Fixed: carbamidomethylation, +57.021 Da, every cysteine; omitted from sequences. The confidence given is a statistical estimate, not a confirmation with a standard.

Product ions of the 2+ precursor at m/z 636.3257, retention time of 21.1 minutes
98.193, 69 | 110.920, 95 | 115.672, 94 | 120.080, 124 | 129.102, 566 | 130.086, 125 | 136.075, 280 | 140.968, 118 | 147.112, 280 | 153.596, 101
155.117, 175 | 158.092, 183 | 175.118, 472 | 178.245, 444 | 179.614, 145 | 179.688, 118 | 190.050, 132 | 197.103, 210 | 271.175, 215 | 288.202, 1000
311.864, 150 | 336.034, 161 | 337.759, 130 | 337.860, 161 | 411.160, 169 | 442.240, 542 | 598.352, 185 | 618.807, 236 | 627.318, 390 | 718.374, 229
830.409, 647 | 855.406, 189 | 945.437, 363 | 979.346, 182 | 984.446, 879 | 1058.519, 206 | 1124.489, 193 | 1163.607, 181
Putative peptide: GRIDNAGNGEIR [99%]
Elemental formula: C50H86N20O19 | Share of listed intensity explained: 52% | Bond coverage: 7 of 11 | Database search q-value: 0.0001 | Neutral mass: 1270.637 Da | Order not fixed by the main ion series: G1-R2, N5-A6, G7-G9
Peak annotations: 288.202 y2 | 984.446 b10 | 830.409 y8 | 442.240 b4 | 175.118 y1 | 627.318 b6 | 945.437 y9 | 271.175 y2-NH3 | 197.103 b2-NH3 | 1058.519 y10 | 855.406 b9 | 158.092 y1-NH3

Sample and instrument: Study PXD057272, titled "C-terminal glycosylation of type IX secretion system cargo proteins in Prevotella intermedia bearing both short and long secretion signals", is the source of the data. The sample comes from Prevotella intermedia ATCC 25611 = DSM 20706. Conditions of this sample: strain: ATCC 25611; medium: brain-heart infusion and tryptic soy broth with hemin, vitamin K and cysteine; time: 24 h growth. Protease used: trypsin. Which instrument? Orbitrap Fusion Lumos.